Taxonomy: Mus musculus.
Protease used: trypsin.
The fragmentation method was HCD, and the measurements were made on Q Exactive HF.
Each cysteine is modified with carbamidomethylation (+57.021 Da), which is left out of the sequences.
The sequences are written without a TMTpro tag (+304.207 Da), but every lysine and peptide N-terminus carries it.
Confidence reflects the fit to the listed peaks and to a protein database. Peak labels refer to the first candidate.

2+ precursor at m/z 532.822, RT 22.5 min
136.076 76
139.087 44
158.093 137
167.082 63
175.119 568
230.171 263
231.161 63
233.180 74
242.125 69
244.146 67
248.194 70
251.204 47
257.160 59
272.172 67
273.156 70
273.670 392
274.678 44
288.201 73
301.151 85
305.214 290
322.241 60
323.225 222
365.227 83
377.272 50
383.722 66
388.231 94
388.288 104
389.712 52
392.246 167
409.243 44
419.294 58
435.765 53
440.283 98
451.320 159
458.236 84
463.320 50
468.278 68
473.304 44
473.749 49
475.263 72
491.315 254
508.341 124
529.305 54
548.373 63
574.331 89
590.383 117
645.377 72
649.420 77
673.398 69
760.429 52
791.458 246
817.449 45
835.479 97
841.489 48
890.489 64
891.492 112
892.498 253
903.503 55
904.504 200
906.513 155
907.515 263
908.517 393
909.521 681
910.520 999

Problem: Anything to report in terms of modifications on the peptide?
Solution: No modifications to list.

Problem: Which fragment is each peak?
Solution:
- y1, 175.119
- y4, 388.231
- y5, 475.263
- y6, 574.331
- y7, 673.398
- b1, 392.246
- b2, 491.315
- b3, 590.383
- b6, 791.458
- y1-NH3, 158.093
- y2-NH3, 257.160
- y5-NH3, 458.236
- b2-H2O, 473.304
- a2, 463.320
- internal VSGG, 301.151
- whole tag, 305.214

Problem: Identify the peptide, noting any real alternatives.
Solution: SVVSGGVR
Conf.: 0.99

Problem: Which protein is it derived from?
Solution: Nucleolar protein 11 (Nol11, Q8BJW5), residues 253 to 260.

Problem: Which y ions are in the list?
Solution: y1, y4, y5, y6 and y7.

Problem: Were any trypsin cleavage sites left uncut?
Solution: None present.